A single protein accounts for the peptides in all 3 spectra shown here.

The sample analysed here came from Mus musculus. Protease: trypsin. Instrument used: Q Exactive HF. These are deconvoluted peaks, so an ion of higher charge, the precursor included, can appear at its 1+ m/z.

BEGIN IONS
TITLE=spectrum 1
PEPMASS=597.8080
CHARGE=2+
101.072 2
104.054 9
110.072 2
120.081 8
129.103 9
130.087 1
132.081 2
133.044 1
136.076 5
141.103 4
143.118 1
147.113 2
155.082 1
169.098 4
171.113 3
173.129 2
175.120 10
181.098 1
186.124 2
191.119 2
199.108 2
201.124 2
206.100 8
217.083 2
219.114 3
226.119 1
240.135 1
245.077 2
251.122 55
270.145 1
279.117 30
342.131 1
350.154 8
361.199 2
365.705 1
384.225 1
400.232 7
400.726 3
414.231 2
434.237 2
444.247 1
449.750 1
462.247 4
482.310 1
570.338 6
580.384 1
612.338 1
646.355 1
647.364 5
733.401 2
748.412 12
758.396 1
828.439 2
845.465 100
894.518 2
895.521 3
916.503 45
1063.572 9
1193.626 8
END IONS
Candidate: MFAPTK(cam)TWR
Conf.: 90%
Marked peaks: 175.120 y1; 361.199 y2; 462.247 y3; 647.364 y4; 748.412 y5; 845.465 y6; 916.503 y7; 1063.572 y8; 279.117 b2; 350.154 b3; 365.705 y5-H2O 2+; 828.439 y6-NH3; 414.231 y6-H2O 2+; 449.750 y7-H2O 2+; 251.122 a2; 141.103 int AP-CO; 169.098 int AP; 171.113 int PT-CO; 181.098 int PT-H2O; 191.119 int FA-CO; 199.108 int PT; 219.114 int FA; 270.145 int APT; 384.225 int PTK(cam); 104.054 imm M; 120.081 imm F

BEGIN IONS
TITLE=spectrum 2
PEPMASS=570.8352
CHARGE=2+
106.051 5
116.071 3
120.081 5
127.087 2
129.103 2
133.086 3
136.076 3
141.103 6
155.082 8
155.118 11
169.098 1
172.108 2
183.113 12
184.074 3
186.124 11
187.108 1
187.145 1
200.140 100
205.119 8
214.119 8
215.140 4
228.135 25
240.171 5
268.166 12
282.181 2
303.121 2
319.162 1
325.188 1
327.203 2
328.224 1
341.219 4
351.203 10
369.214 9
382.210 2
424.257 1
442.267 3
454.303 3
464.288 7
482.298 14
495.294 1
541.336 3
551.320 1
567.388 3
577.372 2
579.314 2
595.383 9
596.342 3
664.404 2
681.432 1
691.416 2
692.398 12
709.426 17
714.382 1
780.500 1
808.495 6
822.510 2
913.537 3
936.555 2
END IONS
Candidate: NIPGITLLNVS
Conf.: 99%
Marked peaks: 106.051 y1; 205.119 y2; 319.162 y3; 913.537 y9; 228.135 b2; 325.188 b3; 382.210 b4; 495.294 b5; 596.342 b6; 709.426 b7; 822.510 b8; 936.555 b9; 187.108 y2-H2O; 579.314 b6-NH3; 691.416 b7-H2O; 692.398 b7-NH3; 200.140 a2; 681.432 a7; 127.087 int PG-CO; 155.082 int PG; 186.124 int NV-CO; 187.145 int IT-CO; 214.119 int NV; 215.140 int IT; 268.166 int IPG; 327.203 int LNV; 328.224 int ITL; 341.219 int LLN; 369.214 int PGIT; 442.267 int TLLN; 482.298 int PGITL; 595.383 int PGITLL

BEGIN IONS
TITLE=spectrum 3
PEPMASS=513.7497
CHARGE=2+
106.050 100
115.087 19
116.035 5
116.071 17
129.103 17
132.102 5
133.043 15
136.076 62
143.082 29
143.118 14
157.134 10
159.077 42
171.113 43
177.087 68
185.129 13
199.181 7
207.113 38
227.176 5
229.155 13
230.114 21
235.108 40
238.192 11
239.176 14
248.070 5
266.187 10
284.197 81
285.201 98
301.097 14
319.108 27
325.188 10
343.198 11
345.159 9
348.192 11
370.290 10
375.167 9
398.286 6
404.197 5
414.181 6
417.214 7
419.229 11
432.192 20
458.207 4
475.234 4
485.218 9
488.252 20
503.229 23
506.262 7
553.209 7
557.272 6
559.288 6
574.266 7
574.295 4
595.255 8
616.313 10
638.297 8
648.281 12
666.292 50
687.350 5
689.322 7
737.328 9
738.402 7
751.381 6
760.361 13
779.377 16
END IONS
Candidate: YAIC(cam)SALAAS
Conf.: 99%
Marked peaks: 106.050 y1; 177.087 y2; 235.108 b2; 348.192 b3; 595.255 b5; 666.292 b6; 779.377 b7; 159.077 y2-H2O; 230.114 y3-H2O; 343.198 y4-H2O; 648.281 b6-H2O; 207.113 a2; 638.297 a6; 751.381 a7; 301.097 int C(cam)SA-H2O; 319.108 int C(cam)SA; 345.159 int AIC(cam); 432.192 int AIC(cam)S; 133.043 imm C(cam); 136.076 imm Y

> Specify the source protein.
Large ribosomal subunit protein uL4 (Rpl4, Q9D8E6).

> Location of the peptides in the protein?
MFAPTKTWR (101-109), YAICSALAAS (122-131), NIPGITLLNVS (223-233).

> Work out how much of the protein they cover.
30 of the 419 residues, or 7%.